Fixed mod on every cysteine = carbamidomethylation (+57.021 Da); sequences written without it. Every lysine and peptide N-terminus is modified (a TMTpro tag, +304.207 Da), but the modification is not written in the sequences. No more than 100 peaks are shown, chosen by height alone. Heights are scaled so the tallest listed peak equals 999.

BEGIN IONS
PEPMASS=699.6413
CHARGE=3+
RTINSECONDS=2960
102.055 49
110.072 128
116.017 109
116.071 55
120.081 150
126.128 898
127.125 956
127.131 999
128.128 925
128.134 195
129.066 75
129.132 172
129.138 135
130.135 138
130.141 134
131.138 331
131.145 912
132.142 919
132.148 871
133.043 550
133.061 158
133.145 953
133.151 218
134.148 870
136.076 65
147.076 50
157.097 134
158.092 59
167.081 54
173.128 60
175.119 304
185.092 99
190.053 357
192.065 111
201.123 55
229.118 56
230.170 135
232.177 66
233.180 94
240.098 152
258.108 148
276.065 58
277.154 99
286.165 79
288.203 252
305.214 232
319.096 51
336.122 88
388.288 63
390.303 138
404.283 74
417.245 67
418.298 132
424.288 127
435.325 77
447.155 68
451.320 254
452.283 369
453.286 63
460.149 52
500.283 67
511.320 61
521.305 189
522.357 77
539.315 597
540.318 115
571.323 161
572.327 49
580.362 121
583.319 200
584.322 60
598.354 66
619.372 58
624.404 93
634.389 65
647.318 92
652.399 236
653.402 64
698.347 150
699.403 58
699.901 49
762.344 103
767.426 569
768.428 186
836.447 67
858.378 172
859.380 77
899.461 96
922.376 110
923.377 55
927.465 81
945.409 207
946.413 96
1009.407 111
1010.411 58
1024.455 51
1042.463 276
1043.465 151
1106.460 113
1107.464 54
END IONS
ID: FSLDCPSCDM(ox)M(ox)ELR (0.99)
Modifications: oxidation on M10 and oxidation on M11
Calculated mass: 2095.9008 Da
Bonds covered: 8 of 13
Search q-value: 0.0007
From protein: Cell division cycle and apoptosis regulator protein 1 (CCAR1, Q8IX12)
Protein positions: 369-382
Precursor neutral mass: 2095.902 Da
Residues whose order the peaks leave open: P6-M11
Assigned peaks: 102.055 -> Imm-E; 120.081 -> Imm-F; 126.128 -> reporter; 127.125 -> reporter; 127.131 -> reporter; 128.128 -> reporter; 128.134 -> reporter; 129.132 -> reporter; 129.138 -> reporter; 130.135 -> reporter; 130.141 -> reporter; 131.138 -> reporter; 131.145 -> reporter; 132.142 -> reporter; 132.148 -> reporter; 133.043 -> Imm-C(cam); 133.145 -> reporter; 133.151 -> reporter; 134.148 -> reporter; 158.092 -> y1-NH3; 175.119 -> y1; 288.203 -> y2; 305.214 -> cleaved tag; 417.245 -> y3; 424.288 -> a1; 452.283 -> b1; 453.286 -> b1 M+1; 460.149 -> internal DCPS; 500.283 -> y4-CH4SO; 511.320 -> a2; 521.305 -> b2-H2O; 539.315 -> b2; 540.318 -> b2 M+1; 624.404 -> a3; 634.389 -> b3-H2O; 647.318 -> y5-CH4SO; 652.399 -> b3; 653.402 -> b3 M+1; 762.344 -> y6-CH4SO; 767.426 -> b4; 768.428 -> b4 M+1; 899.461 -> a5; 922.376 -> y7-CH4SO; 923.377 -> y7-CH4SO M+1; 927.465 -> b5; 1009.407 -> y8-CH4SO; 1010.411 -> y8-CH4SO M+1; 1106.460 -> y9-CH4SO; 1107.464 -> y9-CH4SO M+1

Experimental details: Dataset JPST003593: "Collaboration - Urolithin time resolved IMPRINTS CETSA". Sample source (organism): Homo sapiens. Sample details: strain: HEK293; material: cells; fraction: 8. Proteolysis was carried out with trypsin. The peptide ions were fragmented by HCD; the mass spectrometer was Q Exactive.